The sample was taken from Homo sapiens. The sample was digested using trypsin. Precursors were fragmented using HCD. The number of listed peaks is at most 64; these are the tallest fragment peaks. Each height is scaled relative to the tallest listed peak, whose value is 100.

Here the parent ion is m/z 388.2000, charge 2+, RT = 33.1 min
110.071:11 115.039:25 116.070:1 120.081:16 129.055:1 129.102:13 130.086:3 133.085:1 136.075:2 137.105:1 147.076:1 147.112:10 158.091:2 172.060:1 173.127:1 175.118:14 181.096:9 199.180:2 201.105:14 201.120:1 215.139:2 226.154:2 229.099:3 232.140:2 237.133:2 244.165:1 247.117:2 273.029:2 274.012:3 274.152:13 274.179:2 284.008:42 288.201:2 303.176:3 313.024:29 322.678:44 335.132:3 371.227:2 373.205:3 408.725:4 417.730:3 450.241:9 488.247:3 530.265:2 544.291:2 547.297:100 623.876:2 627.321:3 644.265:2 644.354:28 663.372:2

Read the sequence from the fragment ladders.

Neutral precursor mass: 774.385 Da, from m/z 388.2000 at charge 2+.

Here is the y series, read from the C-terminus and starting from water plus a proton (19.018):
y1 175.118: +156.100 = R
y2 303.176: +128.058 = Q
y3 450.241: +147.065 = F
y4 547.297: +97.056 = P
y5 644.354: +97.057 = P
Going from the last y ion to the whole peptide (MH+): 131.04 = M

The peptide in the match is MPPFQR, at 774.385 Da by calculation.

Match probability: 0.99
Ions assigned:
547.297: y4
322.678: y5++
644.354: y5
120.081: Imm-F
201.105: a2
175.118: y1
274.152: y4++
450.241: y3
229.099: b2
627.321: y5-NH3
303.176: y2
530.265: y4-NH3
158.091: y1-NH3